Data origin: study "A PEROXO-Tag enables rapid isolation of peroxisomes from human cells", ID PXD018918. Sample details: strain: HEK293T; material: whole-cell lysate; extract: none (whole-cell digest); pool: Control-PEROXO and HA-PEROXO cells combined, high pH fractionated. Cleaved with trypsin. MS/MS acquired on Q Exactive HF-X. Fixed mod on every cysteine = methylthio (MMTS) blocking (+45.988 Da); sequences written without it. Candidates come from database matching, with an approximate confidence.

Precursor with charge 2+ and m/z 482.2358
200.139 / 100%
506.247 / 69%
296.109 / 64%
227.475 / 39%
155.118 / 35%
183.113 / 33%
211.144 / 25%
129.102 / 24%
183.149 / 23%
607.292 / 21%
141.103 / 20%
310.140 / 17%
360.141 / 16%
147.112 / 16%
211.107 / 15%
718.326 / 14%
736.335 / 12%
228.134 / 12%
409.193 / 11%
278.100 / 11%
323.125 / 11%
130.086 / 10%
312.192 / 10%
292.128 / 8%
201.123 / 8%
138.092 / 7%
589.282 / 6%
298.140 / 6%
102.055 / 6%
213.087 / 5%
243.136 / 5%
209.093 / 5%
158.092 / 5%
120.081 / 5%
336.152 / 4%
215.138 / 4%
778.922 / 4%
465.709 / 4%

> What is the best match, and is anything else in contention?
NLETPLCK
How sure: secure, 99%
Runners-up: none close

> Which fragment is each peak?
147.11 = y1 +K; 296.11 = y2 +C; 409.19 = y3 +L; 506.25 = y4 +P; 607.29 = y5 +T; 736.34 = y6 +E; 228.13 = b2 +NL; 129.10 = y1-H2O; 130.09 = y1-NH3; 278.10 = y2-H2O; 589.28 = y5-H2O; 718.33 = y6-H2O; 211.11 = b2-NH3; 200.14 = a2; 183.15 = int(PL-CO); 211.14 = int(PL); 312.19 = int(TPL); 360.14 = int(PLC); 102.06 = imm(E)

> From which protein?
Adenylate kinase 2, mitochondrial (AK2, P54819), residues 86 to 93.

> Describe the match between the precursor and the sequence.
m/z calculated: 482.2355. Resulting error: +0.5 ppm.